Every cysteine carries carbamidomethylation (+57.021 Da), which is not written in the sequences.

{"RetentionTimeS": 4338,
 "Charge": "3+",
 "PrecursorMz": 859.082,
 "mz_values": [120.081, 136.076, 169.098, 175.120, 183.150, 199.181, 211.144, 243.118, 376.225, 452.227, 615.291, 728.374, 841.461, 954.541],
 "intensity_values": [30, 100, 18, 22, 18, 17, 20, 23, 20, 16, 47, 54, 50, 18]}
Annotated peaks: 120.081 (F immonium), 136.076 (Y immonium), 169.098 (internal-PA), 175.120 (y1), 452.227 (y3), 615.291 (y4), 728.374 (y5), 841.461 (y6), 954.541 (y7)
Proposed peptides:
1. VDPATYGQFYGGDSYIILYNYR (prob. 0.90)
Modifications: none
Molecular formula: C121H167N27O36
Intensity explained: 79%
Cleavages seen: 6 of 21
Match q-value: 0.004
Measured neutral mass: 2574.224 Da

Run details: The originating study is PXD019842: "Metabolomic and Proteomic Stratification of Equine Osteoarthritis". This sample is of Equus caballus origin. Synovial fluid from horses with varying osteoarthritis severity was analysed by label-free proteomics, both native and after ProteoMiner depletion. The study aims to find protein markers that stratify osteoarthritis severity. Sample details: material: synovial fluid; extract: ProteoMiner depleted. Cleavage enzyme: trypsin. The experiment used Q Exactive as its mass spectrometer.